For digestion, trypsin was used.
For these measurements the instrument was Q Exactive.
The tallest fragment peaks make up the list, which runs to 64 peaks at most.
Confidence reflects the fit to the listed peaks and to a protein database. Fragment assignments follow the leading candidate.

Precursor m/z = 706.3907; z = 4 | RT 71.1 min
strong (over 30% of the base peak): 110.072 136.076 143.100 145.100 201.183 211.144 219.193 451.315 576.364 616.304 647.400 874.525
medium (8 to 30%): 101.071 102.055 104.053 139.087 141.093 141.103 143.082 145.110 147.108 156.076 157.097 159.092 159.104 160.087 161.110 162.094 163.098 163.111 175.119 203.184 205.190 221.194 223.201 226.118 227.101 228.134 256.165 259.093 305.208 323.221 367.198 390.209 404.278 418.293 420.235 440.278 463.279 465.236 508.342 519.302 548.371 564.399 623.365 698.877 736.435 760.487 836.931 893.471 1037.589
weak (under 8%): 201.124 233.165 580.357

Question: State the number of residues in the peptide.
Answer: The peptide has 20 residues.

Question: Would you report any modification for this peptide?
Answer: Yes, list an iTRAQ 8-plex tag on the N-terminus and an iTRAQ 8-plex tag on K14.

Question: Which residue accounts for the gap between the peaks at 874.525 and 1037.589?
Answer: For a gap of 163.064, the match is tyrosine (Y), with residue mass 163.063.

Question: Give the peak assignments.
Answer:
ion	m/z
immonium E	102.055
immonium Y	136.076
y_3^2	160.087
y_1	175.119
y_4	390.209
b_2	463.279
a_3	548.371
b_3	576.364
y_6	616.304
b_4	647.400
y_10^2	698.877
b_5	760.487
y_12^2	836.931
b_6	874.525
y_13^2	893.471
b_7	1037.589

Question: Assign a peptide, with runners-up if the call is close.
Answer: [iTRAQ8plex]-TGLALNYIFENSFK[iTRAQ8plex]PEAGSR
Posterior probability: 0.99
Close rivals: n/a

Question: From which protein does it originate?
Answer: Collagen alpha-1(XIV) chain (COL14A1, Q05707), residues 237 to 256.

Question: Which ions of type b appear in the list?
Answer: b2, b3, b4, b5, b6 and b7.

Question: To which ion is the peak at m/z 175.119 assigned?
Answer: m/z 175.119 represents y_1, namely the last residue (R), charge 1+.

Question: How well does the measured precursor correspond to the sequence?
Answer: Error in ppm: +4.0 (calculated m/z 706.3879).